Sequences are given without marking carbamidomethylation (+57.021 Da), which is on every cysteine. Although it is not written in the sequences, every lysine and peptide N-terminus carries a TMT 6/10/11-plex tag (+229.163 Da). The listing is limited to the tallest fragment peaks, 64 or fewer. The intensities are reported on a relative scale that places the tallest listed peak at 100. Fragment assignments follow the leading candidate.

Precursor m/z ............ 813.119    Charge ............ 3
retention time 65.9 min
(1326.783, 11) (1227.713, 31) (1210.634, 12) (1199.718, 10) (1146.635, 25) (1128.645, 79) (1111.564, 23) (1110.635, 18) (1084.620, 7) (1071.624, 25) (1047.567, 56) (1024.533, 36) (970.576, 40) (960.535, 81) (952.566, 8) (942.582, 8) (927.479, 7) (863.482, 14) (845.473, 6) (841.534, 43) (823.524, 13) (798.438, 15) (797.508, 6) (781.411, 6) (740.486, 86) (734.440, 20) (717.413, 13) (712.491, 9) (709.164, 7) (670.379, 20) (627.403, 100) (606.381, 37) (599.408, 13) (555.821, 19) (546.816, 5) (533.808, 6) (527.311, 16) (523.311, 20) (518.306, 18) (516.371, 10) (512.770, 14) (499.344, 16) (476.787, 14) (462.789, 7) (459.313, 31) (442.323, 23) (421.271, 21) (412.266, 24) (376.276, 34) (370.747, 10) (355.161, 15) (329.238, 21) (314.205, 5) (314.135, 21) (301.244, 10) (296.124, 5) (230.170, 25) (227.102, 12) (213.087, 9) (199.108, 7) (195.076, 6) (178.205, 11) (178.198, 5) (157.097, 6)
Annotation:
376.276  y1
523.311  y2
670.379  y3
798.438  y4
927.479  y5
1024.533  y6
512.770  y6 2+
1111.564  y7
1210.634  y8
329.238  b1
442.323  b2
499.344  b3
627.403  b4
740.486  b5
841.534  b6
970.576  b7
1071.624  b8
1128.645  b9
1227.713  b10
1326.783  b11
459.313  y2-CH4SO
606.381  y3-CH4SO
734.440  y4-CH4SO
781.411  y4-NH3
863.482  y5-CH4SO
960.535  y6-CH4SO
1047.567  y7-CH4SO
1146.635  y8-CH4SO
823.524  b6-H2O
952.566  b7-H2O
1110.635  b9-H2O
301.244  a1
599.408  a4
712.491  a5
942.582  a7
1199.718  a10
157.097  int(GV)
199.108  int(PE-CO)
227.102  int(PE)
296.124  int(SPE-H2O)
314.135  int(SPE)
355.161  int(PEQ)
230.170  cleaved tag
Putative IDs:
#1 VLGQLTETGVVSPEQFM(ox)K, firm, 99%
Modified residues: oxidation on M17; Bond coverage: 17 of 17; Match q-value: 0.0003; Species: Mus musculus; Precursor neutral mass: 2436.335 Da

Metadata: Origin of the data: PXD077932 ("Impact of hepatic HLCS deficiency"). The sample analysed here came from Mus musculus. Study of how liver-specific loss of the biotin ligase Hlcs, which removes all biotin-dependent carboxylation, changes the liver proteome. Livers of 24 h fasted Hlcs floxed mice injected with eGFP (control) or iCre virus were pooled in one TMT 10-plex set and fractionated into 24 fractions. Digestion: trypsin. Fragmentation: HCD; instrument: Orbitrap Fusion Lumos.